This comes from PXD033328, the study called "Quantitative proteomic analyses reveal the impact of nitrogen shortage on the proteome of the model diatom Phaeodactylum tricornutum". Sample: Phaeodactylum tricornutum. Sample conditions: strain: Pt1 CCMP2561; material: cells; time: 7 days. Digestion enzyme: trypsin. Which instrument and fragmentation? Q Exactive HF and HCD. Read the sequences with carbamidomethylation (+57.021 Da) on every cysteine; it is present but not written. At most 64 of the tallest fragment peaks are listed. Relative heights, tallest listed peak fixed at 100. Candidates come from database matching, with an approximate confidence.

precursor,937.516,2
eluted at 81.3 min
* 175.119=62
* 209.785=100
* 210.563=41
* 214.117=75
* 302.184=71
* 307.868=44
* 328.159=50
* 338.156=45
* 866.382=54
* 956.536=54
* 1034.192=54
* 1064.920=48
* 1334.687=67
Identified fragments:
mz,ion
175.12,y1 +R
956.54,y9
1334.69,y13
214.12,b2 +VN
328.16,b3 +N
Plausible peptides:
* VNNVLGYGTPSLNSLAVR (prob. 90%)
Share of listed intensity explained: 40%; Bonds covered: 5 of 17; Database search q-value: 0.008; Source protein: Uncharacterized protein (PHATRDRAFT_33907, B7FU72); Protein positions: 91-108; Taxon: Phaeodactylum tricornutum; Observed mass: 1873.017 Da; Order not fixed by the main ion series: V1-N2, V4-L5, G6-T9, P10-V17